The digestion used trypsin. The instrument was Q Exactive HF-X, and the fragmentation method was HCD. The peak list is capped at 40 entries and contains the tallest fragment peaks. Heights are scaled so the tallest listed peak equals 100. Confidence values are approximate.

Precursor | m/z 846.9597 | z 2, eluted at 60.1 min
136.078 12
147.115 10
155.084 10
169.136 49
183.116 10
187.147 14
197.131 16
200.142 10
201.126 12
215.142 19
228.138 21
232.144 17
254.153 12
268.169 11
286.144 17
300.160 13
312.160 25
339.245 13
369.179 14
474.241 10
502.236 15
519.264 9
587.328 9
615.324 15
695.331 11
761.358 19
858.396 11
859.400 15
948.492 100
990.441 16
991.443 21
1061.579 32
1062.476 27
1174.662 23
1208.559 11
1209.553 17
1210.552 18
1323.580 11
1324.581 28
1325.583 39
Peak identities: 232.144 (y2), 948.492 (y8), 1061.579 (y9), 1174.662 (y10), 228.138 (b2), 519.264 (b5), 502.236 (b5-NH3), 615.324 (b6-NH3), 200.142 (a2), 286.144 (int LN(+0.98)G), 136.078 (imm(Y))
Top candidate: LNAGYLLPYVELN(+0.98)GR (leaning)
Measured neutral mass: 1691.905 Da